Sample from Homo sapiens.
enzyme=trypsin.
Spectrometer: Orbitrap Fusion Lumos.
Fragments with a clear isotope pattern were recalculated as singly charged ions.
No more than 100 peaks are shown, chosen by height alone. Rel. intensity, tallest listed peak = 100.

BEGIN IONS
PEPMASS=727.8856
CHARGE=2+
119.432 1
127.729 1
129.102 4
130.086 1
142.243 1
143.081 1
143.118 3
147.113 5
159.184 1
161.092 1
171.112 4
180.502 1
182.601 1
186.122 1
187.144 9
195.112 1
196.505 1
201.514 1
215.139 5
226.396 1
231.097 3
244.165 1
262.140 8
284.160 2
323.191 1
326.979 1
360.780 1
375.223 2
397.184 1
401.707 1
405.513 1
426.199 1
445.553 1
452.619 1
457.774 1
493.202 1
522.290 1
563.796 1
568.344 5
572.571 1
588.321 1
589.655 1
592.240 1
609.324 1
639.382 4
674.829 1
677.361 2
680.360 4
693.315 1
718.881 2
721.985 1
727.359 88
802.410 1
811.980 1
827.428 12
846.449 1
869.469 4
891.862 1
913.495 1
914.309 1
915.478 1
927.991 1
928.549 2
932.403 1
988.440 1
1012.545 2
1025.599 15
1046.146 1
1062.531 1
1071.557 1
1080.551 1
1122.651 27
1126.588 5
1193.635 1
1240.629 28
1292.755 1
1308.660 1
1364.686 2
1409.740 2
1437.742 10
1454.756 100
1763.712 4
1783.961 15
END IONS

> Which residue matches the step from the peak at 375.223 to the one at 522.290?
Gap 147.067: phenylalanine (F), residue mass 147.068.

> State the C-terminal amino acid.
Lysine (K)

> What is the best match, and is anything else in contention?
TLNNK(cam)FASFIDK
Est. probability: 0.90

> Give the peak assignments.
129.102 is y1-H2O | 130.086 is y1-NH3 | 147.113 is y1 | 187.144 is a2 | 215.139 is b2 | 262.140 is y2 | 375.223 is y3 | 426.199 is b4-NH3 | 522.290 is y4 | 563.796 is y9^2+ | 609.324 is y5 | 677.361 is y11^2+ | 680.360 is y6 | 718.881 is prec-H2O^2+ | 827.428 is y7 | 846.449 is b7 | 1012.545 is y8 | 1062.531 is b9-H2O | 1080.551 is b9 | 1126.588 is y9 | 1193.635 is b10 | 1240.629 is y10 | 1308.660 is b11 | 1454.756 is prec